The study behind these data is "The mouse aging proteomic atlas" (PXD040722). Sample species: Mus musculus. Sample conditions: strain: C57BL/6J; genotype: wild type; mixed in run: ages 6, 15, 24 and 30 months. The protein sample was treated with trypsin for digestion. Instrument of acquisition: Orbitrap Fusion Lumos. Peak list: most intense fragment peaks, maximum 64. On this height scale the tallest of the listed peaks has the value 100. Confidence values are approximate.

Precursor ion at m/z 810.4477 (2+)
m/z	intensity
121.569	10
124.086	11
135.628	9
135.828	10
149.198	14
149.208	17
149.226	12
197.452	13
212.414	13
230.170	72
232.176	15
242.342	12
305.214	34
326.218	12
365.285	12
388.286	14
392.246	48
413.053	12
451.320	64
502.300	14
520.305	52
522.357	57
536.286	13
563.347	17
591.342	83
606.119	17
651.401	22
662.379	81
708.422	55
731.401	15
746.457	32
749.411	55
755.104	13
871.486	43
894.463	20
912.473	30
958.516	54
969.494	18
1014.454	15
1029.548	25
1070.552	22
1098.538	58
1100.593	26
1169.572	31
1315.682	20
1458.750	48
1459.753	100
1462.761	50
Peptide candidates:
* [TMTpro]-SQAASYGEAK[TMTpro] | secure, 99%
PTMs: a TMTpro tag on the N-terminus and a TMTpro tag on K10; Theoretical neutral mass: 1618.8812 Da; Precursor mass error: -0.2 ppm; Explained intensity: 60%; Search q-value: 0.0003; Protein match: Myomesin 2 (Myom2, Q14BI5); Residues: 91-100; Measured neutral mass: 1618.881 Da; Order not shown by the fragments: none
Ion assignments: {"tag ion": 305.214, "b1": 392.246, "y1": 451.320, "b2": 520.305, "y2": 522.357, "a3": 563.347, "b3": 591.342, "y3": 651.401, "b4": 662.379, "y4": 708.422, "b5-18": 731.401, "b5": 749.411, "y5": 871.486, "b6-18": 894.463, "b6": 912.473, "y6": 958.516, "b7": 969.494, "y7": 1029.548, "b8": 1098.538, "y8": 1100.593, "b9": 1169.572}